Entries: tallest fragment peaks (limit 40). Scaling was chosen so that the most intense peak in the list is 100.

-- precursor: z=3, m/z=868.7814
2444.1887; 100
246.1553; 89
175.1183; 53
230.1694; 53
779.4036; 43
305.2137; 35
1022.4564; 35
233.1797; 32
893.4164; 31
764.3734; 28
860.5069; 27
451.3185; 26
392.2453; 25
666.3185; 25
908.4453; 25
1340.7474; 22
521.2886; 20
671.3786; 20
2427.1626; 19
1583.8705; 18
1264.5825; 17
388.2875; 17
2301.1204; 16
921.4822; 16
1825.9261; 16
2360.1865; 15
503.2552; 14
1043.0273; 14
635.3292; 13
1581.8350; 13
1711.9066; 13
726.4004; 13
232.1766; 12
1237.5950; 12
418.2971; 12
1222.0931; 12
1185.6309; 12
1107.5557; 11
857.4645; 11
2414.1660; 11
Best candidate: (tmtpro)-SENEEELEK(tmtpro)ELYQEAR
Reliability: 0.99
Modified residues: a TMTpro tag on the N-terminus and a TMTpro tag on K9; Chemical formula: C99[13C]14H180N24[15N]4O41; Monoisotopic mass: 2603.3212 Da; Mass error: +0.5 ppm; Explained intensity: 52%; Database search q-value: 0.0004; Protein's organism: Mus musculus; Residues whose order the peaks leave open: L7-E8, Q13-E14
Marked peaks: y1 at 175.1183; y2 at 246.1553; y4 at 503.2552; y5 at 666.3185; y6 at 779.4036; y7 at 908.4453; y8 at 1340.7474; y11 at 1711.9066; b1 at 392.2453; b2 at 521.2886; b3 at 635.3292; b4 at 764.3734; b5 at 893.4164; b6 at 1022.4564; b8 at 1264.5825; b10 at 1825.9261; b12-NH3^2 at 1043.0273; cleaved tag at 305.2137

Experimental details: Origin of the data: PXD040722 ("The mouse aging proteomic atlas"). Taxonomy: Mus musculus. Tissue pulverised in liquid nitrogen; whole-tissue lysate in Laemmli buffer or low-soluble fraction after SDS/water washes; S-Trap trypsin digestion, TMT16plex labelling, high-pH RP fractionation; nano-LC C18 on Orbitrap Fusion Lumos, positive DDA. Conditions of this sample: strain: C57BL/6J; genotype: wild type; mixed in run: ages 6, 15, 24 and 30 months. Peptides were produced with trypsin as the protease. For these measurements the instrument was Orbitrap Fusion Lumos.